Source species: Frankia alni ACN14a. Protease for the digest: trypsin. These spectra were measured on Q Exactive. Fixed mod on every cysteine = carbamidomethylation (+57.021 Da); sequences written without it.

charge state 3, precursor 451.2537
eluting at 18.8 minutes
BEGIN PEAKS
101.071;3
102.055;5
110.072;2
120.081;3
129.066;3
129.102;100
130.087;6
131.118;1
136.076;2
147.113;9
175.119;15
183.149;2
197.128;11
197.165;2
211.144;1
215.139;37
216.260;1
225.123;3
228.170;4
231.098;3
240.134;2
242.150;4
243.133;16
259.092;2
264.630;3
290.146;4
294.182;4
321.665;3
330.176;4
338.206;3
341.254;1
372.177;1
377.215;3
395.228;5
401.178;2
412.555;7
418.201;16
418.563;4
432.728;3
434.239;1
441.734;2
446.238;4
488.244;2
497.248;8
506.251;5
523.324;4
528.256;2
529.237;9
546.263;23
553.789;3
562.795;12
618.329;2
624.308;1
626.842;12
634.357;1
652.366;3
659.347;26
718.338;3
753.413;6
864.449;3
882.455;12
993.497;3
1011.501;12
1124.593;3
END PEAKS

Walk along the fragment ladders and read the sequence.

The precursor's neutral mass is 1350.739 Da, given m/z 451.2537 and charge 3+.

Starting from water plus a proton (19.018), the y series reads from the C-terminus:
y1 147.113: +128.095 = K
y2 294.182: +147.069 = F
y3 395.228: +101.046 = T
y4 523.324: +128.096 = K
y5 652.366: +129.042 = E
y6 753.413: +101.047 = T
y7 882.455: +129.042 = E
y8 1011.501: +129.046 = E
y9 1124.593: +113.092 = L/I
Last y ion to MH+: 227.15 = a gap that could be A + R, or K + V

With a proton (1.007) as the starting point, the b ladder from the N-terminus reads:
b2 228.170: +227.163 = a gap that could be K + V
b3 341.254: +113.084 = L/I

Sequence with mass gaps: {227.163}LEETEKTFK. Each L may be isoleucine.

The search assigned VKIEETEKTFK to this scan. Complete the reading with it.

VK weighs 227.163, for the gap of 227.163.
Total: 1350.739 Da calculated, 1350.739 Da from the precursor.

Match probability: 99%
What each peak is: 102.055 (imm E), 120.081 (imm F), 129.102 (y(1)-H2O), 130.087 (y(1)-NH3), 147.113 (y(1)), 211.144 (b(2)-NH3), 228.170 (b(2)), 294.182 (y(2)), 341.254 (b(3)), 372.177 (int IEE), 377.215 (y(6)++), 395.228 (y(3)), 432.728 (y(7)-H2O++), 441.734 (y(7)++), 497.248 (y(8)-H2O++), 506.251 (y(8)++), 523.324 (y(4)), 553.789 (y(9)-H2O++), 562.795 (y(9)++), 618.329 (y(10)-NH3++), 626.842 (y(10)++), 634.357 (y(5)-H2O), 652.366 (y(5)), 753.413 (y(6)), 864.449 (y(7)-H2O), 882.455 (y(7)), 993.497 (y(8)-H2O), 1011.501 (y(8)), 1124.593 (y(9))